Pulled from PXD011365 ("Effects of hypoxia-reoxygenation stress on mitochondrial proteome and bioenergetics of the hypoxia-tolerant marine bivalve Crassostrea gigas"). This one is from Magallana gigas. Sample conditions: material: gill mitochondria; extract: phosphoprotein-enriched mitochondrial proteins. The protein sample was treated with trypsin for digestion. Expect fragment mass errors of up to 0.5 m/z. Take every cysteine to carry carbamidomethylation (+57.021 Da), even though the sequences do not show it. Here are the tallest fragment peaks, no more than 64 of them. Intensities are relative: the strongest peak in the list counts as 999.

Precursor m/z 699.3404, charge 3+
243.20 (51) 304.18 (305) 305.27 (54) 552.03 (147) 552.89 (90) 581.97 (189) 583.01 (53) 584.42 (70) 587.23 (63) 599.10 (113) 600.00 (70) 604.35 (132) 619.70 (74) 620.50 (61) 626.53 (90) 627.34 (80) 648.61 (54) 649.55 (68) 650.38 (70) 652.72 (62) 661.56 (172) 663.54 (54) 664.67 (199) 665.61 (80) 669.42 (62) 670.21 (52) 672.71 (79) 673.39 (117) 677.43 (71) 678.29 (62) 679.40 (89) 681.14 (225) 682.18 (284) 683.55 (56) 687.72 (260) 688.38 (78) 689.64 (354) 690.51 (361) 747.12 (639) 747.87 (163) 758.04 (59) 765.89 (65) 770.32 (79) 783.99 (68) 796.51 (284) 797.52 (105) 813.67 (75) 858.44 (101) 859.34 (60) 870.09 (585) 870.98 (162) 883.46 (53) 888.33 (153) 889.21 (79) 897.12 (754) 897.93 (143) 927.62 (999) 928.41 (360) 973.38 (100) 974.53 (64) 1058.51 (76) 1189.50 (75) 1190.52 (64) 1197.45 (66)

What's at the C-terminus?
Arginine (R)

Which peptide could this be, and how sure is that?
  NKDFVPVVSHDYIYDER | confident

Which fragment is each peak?
y2 +ER = 304.18 | y6 = 858.44 | y7 +D = 973.38 | y9 +SH = 1197.45 | y9²⁺ = 599.10 | y12²⁺ +PVV = 747.12 | y13²⁺ +V = 796.51 | y14²⁺ +F = 870.09 | y15²⁺ +D = 927.62 | y16³⁺ +K = 661.56 | b2 +NK = 243.20 | b5 +DFV = 604.35 | b13²⁺ = 758.04 | b15²⁺ +YD = 897.12 | y5-H2O = 677.43 | b5-NH3 = 587.23 | a6 = 673.39 | b15-H2O²⁺ or b15-NH3²⁺ = 888.33 | y6+i = 859.34 | y7+i = 974.53

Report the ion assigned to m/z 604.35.
The signal at m/z 604.35 is annotated b5: the first 5 residues (NKDFV), charge 1+.

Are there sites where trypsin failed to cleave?
Missed after K2; count 1.

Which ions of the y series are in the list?
y2, y6, y7, y9, y12, y13, y14, y15 and y16.

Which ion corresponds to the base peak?
m/z 927.62: y15²⁺, the last 15 residues (DFVPVVSHDYIYDER), charge 2+.